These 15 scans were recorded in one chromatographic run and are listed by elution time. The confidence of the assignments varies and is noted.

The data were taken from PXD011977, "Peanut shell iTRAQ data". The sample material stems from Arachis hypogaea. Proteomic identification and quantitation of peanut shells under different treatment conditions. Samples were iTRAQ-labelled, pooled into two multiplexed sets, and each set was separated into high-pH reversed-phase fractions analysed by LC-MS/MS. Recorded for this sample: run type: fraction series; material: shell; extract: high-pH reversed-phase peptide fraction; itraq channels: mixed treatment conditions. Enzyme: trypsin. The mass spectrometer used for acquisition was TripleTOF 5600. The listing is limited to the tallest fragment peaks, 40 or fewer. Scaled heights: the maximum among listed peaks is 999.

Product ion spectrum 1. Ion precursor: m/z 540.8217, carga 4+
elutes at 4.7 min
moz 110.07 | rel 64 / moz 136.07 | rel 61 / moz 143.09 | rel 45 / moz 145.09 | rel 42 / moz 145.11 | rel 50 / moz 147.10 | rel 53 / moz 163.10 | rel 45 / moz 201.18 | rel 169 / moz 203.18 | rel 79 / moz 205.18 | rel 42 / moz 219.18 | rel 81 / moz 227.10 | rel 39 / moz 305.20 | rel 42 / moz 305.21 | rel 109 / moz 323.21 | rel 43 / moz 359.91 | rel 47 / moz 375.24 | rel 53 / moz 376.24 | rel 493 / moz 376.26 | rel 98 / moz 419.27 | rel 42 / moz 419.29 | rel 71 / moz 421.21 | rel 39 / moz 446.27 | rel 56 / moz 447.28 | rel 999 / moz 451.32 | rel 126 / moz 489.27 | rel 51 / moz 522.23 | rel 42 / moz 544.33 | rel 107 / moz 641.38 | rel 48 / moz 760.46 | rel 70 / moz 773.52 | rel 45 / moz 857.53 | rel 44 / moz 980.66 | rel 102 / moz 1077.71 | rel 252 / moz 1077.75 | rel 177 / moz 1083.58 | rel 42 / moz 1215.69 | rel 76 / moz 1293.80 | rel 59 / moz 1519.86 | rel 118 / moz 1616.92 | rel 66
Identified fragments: intact tag 305.21, y4³⁺ 359.91, b1 376.24, a2 419.29, internal PPPE 421.21, b2 447.28, y1 451.32, b3 544.33, b4 641.38, y8²⁺ 760.46, y3 980.66, y4 1077.71, b8 1083.58, y6 1293.80, y8 1519.86, y9 1616.92
Candidate sequences:
* (itraq8)-AAPPPESEPPK(itraq8)K(itraq8) (0.98)
PTMs: an iTRAQ 8-plex tag on the N-terminus, an iTRAQ 8-plex tag on K11 and an iTRAQ 8-plex tag on K12 | Formula: C77[13C]21H162N23[15N]3O27 | Neutral mass: 2159.258 Da

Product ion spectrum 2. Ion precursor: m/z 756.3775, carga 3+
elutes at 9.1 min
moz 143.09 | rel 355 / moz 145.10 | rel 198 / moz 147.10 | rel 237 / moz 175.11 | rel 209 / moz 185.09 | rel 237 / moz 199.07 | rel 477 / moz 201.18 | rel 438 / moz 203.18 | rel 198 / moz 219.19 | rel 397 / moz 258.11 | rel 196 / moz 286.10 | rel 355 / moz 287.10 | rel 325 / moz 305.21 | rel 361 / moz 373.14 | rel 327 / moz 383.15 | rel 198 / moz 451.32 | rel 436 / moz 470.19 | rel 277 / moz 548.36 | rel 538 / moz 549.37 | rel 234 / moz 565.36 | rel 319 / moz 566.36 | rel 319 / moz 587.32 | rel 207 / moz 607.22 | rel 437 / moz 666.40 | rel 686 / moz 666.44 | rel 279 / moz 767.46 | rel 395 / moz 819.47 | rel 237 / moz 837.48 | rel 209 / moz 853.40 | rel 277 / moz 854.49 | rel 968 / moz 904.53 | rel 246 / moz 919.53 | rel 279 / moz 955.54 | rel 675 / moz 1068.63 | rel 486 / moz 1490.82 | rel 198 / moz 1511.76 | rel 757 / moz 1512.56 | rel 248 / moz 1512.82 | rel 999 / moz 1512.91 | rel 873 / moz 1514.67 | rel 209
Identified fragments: b2-H2O 199.07, b3-H2O 286.10, b4-H2O 373.14, y1 451.32, y2 565.36, b6 607.22, y3 666.40, y4 767.46, y5 854.49, y6 955.54, y7 1068.63
Candidate sequences:
* (ac)-SSSSDTTTTSTTLTSTTNK(itraq8) (0.90)
PTMs: acetylation on the N-terminus and an iTRAQ 8-plex tag on K19 | Formula: C83[13C]7H155N24[15N]O42 | Protein: Calcineurin-like phosphoesterase domain-containing protein (Ahy_A02g005594, A0A445E7C4) | Location: 2-20 | Protein's organism: Arachis hypogaea | Neutral mass: 2266.111 Da

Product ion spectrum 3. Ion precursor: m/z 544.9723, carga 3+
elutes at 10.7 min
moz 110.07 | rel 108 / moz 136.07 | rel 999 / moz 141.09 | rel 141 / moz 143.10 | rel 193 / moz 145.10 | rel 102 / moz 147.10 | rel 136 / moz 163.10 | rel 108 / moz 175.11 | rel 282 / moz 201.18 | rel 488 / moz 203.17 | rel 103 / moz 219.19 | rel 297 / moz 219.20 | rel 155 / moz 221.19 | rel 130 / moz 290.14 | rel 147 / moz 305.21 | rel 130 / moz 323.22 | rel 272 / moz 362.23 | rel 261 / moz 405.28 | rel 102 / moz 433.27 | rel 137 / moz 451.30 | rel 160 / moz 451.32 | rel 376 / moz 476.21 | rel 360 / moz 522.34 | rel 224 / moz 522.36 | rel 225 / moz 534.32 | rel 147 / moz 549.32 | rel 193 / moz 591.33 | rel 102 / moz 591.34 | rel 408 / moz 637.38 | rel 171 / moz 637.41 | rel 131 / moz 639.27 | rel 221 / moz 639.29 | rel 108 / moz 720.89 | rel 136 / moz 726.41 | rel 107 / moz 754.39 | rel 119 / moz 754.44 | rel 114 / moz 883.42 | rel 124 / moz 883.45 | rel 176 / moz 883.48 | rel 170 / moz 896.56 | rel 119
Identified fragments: intact tag 305.21, b1 362.23, a2 405.28, b2 433.27, y1 451.32, y2 522.36, b3 534.32, b4 591.34, y3 637.38, a5 726.41, b5 754.39, b6 883.45
Candidate sequences:
* (itraq8)-GATGYELDAK(itraq8) (0.99)
PTMs: an iTRAQ 8-plex tag on the N-terminus and an iTRAQ 8-plex tag on K10 | Formula: C58[13C]14H117N17[15N]2O23 | Protein: DUF538 domain-containing protein (Ahy_B06g080557, A0A444YID0) | Location: 103-112 | Protein's organism: Arachis hypogaea | Neutral mass: 1631.895 Da

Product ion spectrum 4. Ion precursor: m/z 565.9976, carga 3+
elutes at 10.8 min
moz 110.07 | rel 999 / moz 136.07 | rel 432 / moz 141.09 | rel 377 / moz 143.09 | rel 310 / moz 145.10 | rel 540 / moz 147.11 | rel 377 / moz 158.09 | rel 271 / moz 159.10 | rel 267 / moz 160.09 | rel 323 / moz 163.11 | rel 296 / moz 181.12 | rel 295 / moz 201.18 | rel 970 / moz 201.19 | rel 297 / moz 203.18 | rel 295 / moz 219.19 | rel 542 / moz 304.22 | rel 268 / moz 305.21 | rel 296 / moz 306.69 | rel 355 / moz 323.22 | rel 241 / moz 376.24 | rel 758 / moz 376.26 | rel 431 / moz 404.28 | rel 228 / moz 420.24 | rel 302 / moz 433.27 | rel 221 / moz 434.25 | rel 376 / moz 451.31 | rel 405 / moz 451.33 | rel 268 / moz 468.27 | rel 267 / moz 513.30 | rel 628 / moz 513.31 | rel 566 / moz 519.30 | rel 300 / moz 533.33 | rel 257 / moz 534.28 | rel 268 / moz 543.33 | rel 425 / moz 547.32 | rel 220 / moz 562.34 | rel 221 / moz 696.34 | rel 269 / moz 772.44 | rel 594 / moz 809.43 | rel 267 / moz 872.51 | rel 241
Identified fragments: b3²⁺ 306.69, b1 376.26, b2 513.31, y5 543.33, y8 772.44
Candidate sequences:
* (itraq8)-AHVVNVGATPGLTR (0.60)
Neutral mass: 1694.971 Da

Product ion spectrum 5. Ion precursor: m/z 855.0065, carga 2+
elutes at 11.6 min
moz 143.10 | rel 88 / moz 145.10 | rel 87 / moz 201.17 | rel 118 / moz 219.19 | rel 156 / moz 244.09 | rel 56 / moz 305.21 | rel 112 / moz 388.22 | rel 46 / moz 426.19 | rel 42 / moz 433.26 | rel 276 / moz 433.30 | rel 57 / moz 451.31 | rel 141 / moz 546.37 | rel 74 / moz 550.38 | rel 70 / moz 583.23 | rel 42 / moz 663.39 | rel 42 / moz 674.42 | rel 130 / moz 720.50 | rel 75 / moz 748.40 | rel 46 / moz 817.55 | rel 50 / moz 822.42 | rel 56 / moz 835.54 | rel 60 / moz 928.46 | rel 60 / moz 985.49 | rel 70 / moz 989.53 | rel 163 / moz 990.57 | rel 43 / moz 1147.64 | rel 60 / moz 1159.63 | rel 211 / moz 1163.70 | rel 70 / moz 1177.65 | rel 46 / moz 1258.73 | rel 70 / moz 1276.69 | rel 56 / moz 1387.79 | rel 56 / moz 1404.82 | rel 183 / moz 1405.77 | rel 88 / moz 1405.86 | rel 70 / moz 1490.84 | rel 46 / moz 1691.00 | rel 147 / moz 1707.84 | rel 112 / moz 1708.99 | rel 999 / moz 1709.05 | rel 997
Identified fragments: b1 433.26, y1 451.31, b2 546.37, y2 550.38, b3 674.42, y4 720.50, y5 835.54, b6 989.53, b8 1159.63, y9-H2O 1258.73
Candidate sequences:
* (itraq8)-QLQAEDAVVK(itraq8) (0.98)
PTMs: an iTRAQ 8-plex tag on the N-terminus and an iTRAQ 8-plex tag on K10 | Formula: C61[13C]14H129N19[15N]2O23 | Neutral mass: 1707.998 Da

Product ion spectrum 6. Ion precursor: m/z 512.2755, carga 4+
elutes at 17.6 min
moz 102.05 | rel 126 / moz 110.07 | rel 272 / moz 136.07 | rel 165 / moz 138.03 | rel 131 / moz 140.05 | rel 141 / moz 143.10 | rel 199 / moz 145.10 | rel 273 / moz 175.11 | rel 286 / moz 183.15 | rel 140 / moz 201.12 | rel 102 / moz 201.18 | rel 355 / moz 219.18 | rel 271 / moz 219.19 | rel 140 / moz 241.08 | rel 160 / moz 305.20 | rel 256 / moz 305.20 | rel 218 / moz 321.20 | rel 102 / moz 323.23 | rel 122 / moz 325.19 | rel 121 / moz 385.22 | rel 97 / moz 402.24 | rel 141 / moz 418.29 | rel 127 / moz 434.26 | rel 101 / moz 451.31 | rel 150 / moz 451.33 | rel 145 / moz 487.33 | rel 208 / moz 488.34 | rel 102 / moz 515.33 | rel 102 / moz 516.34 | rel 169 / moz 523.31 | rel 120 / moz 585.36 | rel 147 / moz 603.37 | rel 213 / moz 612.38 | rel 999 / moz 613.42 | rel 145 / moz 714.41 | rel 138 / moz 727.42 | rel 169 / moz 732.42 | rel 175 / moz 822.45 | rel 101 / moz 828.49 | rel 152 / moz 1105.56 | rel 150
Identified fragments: b1 434.26, y8²⁺ 603.37
Candidate sequences:
* (itraq8)-EM(ox)MEGEIGRELK(itraq8) (0.20)
* (itraq8)-EMM(ox)EGEIGRELK(itraq8) (0.15)
* (itraq8)-FIDGGTMVSPTAYARR (0.05)
Neutral mass: 2045.073 Da

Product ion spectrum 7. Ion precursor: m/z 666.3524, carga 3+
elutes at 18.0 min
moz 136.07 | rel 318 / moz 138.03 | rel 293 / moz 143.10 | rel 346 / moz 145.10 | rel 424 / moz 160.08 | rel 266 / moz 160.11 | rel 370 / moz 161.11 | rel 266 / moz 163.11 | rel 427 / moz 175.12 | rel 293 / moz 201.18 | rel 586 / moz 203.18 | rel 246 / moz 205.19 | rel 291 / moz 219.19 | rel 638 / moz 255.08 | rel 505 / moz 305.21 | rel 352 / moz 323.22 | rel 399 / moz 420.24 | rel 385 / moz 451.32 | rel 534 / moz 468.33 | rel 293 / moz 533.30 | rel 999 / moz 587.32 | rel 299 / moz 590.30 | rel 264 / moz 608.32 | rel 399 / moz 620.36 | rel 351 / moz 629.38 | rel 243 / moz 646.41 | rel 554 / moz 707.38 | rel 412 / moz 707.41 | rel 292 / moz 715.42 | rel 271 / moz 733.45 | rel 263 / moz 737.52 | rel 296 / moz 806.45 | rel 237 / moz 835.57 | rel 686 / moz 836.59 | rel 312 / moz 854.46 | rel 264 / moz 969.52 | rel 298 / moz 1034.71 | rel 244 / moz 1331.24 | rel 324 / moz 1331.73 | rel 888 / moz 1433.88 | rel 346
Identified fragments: no assignments
Candidate sequences: no reliable match
Neutral mass: 1996.035 Da

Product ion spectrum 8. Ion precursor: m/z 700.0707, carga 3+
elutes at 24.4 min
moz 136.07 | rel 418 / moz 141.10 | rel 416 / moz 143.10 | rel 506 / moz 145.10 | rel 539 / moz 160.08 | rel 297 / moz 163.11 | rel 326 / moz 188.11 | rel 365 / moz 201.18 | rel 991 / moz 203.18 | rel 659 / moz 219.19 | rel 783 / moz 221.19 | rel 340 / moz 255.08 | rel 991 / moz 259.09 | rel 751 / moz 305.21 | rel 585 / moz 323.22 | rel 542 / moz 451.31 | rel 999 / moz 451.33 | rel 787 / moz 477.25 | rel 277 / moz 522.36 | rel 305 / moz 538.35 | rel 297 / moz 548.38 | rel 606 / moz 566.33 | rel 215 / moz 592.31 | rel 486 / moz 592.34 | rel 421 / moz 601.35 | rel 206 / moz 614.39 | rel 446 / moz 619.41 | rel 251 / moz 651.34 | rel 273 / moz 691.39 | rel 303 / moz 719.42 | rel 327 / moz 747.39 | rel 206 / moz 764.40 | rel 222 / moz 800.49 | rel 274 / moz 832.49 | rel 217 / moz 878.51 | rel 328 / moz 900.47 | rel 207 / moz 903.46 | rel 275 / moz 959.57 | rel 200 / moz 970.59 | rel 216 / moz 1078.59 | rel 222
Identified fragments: no assignments
Candidate sequences: no reliable match
Neutral mass: 2097.190 Da

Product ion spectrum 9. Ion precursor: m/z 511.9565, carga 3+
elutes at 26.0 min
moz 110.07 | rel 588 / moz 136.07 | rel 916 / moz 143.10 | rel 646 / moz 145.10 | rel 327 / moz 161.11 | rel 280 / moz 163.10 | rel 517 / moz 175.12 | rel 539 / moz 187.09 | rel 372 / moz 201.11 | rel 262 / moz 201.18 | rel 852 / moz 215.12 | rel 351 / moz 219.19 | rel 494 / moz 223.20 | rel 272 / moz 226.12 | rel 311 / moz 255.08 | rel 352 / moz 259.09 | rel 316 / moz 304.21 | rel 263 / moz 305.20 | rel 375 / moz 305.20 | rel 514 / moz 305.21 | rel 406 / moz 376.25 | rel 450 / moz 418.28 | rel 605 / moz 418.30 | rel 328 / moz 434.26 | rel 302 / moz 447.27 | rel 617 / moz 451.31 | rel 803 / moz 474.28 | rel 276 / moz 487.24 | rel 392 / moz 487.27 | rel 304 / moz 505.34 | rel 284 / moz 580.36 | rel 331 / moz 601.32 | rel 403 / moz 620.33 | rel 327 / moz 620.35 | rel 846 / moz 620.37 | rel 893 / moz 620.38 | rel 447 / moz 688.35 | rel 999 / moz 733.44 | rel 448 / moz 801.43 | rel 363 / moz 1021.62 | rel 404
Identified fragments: y1 175.12, intact tag 305.21, b1 418.30, y4 487.27, b2 505.34, y5 601.32, b3 620.35, y6 688.35, b4 733.44, y7 801.43
Candidate sequences:
* (itraq8)-ISDILSNPQSR (0.90)
PTMs: an iTRAQ 8-plex tag on the N-terminus | Formula: C58[13C]7H112N19[15N]O22 | Neutral mass: 1532.848 Da

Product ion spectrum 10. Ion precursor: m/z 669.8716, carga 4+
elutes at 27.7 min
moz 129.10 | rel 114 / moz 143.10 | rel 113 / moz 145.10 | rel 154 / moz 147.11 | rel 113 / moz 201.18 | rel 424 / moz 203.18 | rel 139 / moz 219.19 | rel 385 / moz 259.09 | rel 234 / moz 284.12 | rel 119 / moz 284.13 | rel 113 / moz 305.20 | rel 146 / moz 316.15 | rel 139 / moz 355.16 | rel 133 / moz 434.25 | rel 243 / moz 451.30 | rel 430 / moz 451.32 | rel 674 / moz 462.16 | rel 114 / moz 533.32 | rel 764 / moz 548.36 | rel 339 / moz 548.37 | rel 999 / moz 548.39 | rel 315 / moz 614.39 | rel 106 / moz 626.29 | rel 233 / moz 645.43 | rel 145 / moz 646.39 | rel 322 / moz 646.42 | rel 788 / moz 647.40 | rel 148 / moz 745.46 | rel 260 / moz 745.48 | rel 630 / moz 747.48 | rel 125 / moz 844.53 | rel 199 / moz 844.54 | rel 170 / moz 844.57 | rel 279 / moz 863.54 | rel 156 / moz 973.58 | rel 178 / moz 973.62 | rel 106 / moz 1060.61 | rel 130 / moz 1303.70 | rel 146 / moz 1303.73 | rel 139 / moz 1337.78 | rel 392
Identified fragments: internal PEGA 355.16, b1 434.25, y1 451.32, b2 533.32, y2 548.37, b4 745.48, b5 844.54, b6 973.58, b7 1060.61, b9 1303.70
Candidate sequences:
* (itraq8)-EVLVVESENPEGAGVDVTPK(itraq8) (0.99)
PTMs: an iTRAQ 8-plex tag on the N-terminus and an iTRAQ 8-plex tag on K20 | Formula: C103[13C]14H194N28[15N]2O40 | Protein: Peptidase S9 prolyl oligopeptidase catalytic domain-containing protein (Ahy_A01g004743, A0A445EWY5) | Location: 56-75 | Protein's organism: Arachis hypogaea | Neutral mass: 2675.457 Da

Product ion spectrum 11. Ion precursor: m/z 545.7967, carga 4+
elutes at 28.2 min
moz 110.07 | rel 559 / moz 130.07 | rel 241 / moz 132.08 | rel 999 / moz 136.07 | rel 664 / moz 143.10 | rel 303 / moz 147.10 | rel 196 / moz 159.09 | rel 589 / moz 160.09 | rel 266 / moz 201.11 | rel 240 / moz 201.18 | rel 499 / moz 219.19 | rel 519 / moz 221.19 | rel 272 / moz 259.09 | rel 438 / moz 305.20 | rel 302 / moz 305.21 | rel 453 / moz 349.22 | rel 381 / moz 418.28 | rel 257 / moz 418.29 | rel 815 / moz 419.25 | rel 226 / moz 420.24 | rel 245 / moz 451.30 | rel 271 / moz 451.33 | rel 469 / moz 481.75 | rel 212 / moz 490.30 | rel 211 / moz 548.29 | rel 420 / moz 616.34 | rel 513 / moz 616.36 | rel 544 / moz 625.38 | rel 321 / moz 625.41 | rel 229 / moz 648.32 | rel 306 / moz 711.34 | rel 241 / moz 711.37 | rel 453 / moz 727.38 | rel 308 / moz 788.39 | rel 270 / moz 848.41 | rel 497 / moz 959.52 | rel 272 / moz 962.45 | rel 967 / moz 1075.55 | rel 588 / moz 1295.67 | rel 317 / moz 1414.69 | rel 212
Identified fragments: y1 451.33, b2 548.29, y3 625.38, b8²⁺ 648.32, b3 711.37, b4 848.41, b5 962.45, b6 1075.55
Candidate sequences:
* (itraq8)-NEYHNLYGFISSK(itraq8) (0.95)
PTMs: an iTRAQ 8-plex tag on the N-terminus and an iTRAQ 8-plex tag on K13 | Formula: C86[13C]14H150N24[15N]2O28 | Protein: FACT complex subunit SSRP1 (Ahy_B10g105445, A0A444X808) | Location: 422-434 | Protein's organism: Arachis hypogaea | Neutral mass: 2179.158 Da

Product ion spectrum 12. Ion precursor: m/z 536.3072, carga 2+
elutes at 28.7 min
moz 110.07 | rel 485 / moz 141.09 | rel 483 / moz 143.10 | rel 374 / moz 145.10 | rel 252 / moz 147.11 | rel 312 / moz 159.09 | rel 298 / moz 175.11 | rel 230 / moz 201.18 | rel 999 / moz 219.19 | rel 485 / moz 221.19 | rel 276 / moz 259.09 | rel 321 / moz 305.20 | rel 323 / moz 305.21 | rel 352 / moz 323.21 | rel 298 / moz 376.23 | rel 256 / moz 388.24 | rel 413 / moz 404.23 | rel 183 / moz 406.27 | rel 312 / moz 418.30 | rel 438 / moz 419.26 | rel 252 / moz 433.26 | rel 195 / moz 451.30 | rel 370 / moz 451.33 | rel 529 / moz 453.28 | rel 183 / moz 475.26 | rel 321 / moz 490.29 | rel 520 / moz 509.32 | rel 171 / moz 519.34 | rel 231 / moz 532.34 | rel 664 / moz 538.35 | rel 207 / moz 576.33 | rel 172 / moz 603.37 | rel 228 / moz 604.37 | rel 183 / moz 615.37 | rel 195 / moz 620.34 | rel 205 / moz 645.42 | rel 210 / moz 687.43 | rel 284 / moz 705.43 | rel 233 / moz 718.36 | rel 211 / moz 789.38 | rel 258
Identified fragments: no assignments
Candidate sequences: not identified
Neutral mass: 1070.600 Da

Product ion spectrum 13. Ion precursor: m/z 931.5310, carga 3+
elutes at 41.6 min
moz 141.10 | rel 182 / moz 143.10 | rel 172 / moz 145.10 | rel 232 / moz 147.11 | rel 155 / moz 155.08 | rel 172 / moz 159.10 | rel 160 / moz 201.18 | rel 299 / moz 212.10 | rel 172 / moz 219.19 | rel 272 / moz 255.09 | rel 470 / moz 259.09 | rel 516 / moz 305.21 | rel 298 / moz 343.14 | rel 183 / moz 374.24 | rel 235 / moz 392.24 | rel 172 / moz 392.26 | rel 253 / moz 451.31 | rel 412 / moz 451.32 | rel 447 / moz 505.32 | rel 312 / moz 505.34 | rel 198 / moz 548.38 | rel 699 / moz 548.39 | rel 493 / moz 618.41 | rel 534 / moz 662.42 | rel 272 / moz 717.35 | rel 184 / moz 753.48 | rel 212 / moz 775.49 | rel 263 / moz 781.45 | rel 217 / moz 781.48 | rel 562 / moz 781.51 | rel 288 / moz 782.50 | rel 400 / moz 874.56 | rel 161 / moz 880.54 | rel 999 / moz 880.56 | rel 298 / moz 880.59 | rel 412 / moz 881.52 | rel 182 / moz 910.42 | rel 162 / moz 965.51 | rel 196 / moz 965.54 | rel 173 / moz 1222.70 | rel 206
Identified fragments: intact tag 305.21, y1 451.32, b2 505.32, y2 548.38, b3 618.41, y3 662.42, a4 753.48, y4 775.49, b4 781.48, y5 874.56, b5 880.54, b9 1222.70
Candidate sequences:
* (itraq8)-SILYVPGMGPLNNEEVINPK(itraq8) (0.99)
PTMs: an iTRAQ 8-plex tag on the N-terminus and an iTRAQ 8-plex tag on K20 | Formula: C112[13C]14H206N30[15N]2O36S | Neutral mass: 2791.571 Da

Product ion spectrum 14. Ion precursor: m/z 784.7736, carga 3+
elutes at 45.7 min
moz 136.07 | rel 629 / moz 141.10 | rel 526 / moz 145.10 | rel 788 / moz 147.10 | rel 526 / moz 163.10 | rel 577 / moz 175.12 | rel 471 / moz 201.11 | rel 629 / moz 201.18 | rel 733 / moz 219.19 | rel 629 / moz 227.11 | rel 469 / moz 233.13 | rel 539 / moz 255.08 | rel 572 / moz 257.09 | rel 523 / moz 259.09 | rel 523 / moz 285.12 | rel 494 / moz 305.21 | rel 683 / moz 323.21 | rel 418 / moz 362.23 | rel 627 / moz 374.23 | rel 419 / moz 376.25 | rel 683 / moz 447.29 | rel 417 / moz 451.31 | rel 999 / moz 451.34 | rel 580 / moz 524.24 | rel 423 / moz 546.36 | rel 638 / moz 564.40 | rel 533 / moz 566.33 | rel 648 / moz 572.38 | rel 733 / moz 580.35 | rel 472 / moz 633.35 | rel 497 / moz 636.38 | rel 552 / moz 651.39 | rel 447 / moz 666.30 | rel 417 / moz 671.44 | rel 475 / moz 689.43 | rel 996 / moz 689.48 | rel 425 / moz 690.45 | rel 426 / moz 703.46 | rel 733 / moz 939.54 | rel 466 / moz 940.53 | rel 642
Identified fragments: no assignments
Candidate sequences: unidentified
Neutral mass: 2351.299 Da

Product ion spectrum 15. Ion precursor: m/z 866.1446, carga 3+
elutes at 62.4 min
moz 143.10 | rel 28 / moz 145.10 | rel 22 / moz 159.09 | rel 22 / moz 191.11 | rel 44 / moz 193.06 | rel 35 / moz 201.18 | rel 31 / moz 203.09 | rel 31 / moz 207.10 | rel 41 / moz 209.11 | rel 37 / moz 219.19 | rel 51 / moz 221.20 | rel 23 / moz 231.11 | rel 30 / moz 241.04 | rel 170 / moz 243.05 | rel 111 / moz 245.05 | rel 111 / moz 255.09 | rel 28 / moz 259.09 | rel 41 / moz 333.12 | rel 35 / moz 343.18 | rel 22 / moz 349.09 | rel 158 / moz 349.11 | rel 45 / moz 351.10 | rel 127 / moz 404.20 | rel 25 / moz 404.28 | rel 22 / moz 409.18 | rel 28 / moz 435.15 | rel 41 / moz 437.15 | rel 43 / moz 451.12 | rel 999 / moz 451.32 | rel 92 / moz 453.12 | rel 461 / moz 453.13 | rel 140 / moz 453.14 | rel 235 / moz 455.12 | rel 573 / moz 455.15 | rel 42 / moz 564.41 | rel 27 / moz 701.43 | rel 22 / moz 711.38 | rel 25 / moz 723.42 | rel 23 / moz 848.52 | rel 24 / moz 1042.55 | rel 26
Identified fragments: no assignments
Candidate sequences: none found
Neutral mass: 2595.412 Da